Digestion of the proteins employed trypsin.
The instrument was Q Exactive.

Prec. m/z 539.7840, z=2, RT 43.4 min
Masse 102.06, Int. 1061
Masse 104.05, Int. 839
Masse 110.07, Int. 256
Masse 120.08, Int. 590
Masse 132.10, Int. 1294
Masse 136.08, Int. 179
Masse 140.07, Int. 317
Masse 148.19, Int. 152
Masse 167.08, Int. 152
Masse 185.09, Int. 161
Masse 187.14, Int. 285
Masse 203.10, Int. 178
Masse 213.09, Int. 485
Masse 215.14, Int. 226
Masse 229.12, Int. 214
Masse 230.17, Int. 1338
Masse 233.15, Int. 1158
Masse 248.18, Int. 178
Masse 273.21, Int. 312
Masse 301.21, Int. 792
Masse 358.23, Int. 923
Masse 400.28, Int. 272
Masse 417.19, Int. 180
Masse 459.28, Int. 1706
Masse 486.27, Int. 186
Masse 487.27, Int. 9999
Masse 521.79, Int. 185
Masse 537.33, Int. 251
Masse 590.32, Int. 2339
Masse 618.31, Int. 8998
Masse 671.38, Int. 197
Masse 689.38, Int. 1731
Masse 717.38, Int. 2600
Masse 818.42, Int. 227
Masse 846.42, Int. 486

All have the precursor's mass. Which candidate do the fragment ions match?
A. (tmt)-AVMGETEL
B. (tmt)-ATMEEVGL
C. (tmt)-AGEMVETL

Candidate C, (tmt)-AGEMVETL. Matching the b and y ions to the spectrum gives 5 for A, 2 for B and 8 for C.

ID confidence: very high, 99%
Matched peaks: 102.06 -> immonium E | 104.05 -> immonium M | 132.10 -> y1 | 215.14 -> y2-H2O | 229.12 -> internal VE | 230.17 -> tag ion | 233.15 -> y2 | 273.21 -> a1 | 301.21 -> b1 | 358.23 -> b2 | 459.28 -> a3 | 487.27 -> b3 | 590.32 -> a4 | 618.31 -> b4 | 689.38 -> a5 | 717.38 -> b5 | 846.42 -> b6